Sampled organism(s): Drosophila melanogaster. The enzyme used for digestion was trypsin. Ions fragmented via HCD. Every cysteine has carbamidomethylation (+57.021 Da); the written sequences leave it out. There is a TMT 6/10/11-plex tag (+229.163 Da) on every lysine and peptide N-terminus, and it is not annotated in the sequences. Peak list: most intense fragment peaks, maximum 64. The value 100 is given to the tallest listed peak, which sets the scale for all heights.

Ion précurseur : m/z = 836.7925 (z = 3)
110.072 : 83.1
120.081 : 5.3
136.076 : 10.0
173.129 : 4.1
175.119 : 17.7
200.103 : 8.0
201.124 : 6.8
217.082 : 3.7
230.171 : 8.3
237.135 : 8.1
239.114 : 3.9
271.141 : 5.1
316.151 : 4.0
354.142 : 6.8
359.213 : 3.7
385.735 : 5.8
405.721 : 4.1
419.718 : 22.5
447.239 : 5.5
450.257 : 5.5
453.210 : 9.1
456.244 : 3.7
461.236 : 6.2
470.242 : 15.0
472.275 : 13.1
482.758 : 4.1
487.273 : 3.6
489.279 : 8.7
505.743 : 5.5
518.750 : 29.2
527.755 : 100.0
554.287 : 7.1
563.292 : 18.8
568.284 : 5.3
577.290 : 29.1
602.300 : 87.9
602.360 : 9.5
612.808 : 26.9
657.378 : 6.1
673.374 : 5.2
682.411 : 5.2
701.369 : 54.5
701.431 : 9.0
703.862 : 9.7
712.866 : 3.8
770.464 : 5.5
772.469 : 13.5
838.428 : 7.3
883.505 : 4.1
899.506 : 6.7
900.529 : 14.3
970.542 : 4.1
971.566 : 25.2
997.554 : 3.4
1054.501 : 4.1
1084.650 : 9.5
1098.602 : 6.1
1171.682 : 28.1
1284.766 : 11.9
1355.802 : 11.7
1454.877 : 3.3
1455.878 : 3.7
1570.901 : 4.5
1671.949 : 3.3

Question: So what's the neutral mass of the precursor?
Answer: 2507.356 Da, i.e. (m/z − 1.00728) × 3.

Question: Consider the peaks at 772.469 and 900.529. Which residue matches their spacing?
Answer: The gap is 128.060, which matches glutamine (Q), residue mass 128.059.

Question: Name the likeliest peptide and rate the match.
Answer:
  EGADVHTDVAISLAQAVLGGTVR (very high)

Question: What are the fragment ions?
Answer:
imm. H 110.072
IS-CO internal 173.129
y1 175.119
AQ internal 200.103
IS internal 201.124
TD internal 217.082
intact tag 230.171
VH internal 237.135
HT internal 239.114
AQA internal 271.141
TDV internal 316.151
HTD internal 354.142
b1 359.213
b6 2+ 419.718
DVHT internal 453.210
b7-H2O 2+ 461.236
b7 2+ 470.242
b3 487.273
y5 489.279
b8-H2O 2+ 518.750
b8 2+ 527.755
b9-H2O 2+ 568.284
b9 2+ 577.290
b4 602.300
y6 602.360
b10 2+ 612.808
a5 673.374
b5 701.369
y7 701.431
b12-H2O 2+ 703.862
b12 2+ 712.866
y8 772.469
b6 838.428
y9-NH3 883.505
y9 900.529
y10 971.566
b8 1054.501
y11 1084.650
y12 1171.682
y13 1284.766
y14 1355.802
y15 1454.877
y15 iso1 1455.878

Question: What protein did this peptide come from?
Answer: DnaJ homolog l(2)tid, mitochondrial (l(2)tid-RC, D6W4V2), residues 333 to 355.

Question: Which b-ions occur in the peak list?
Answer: b1, b3, b4, b5, b6, b7, b8, b9, b10 and b12.

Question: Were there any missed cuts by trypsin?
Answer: No, none.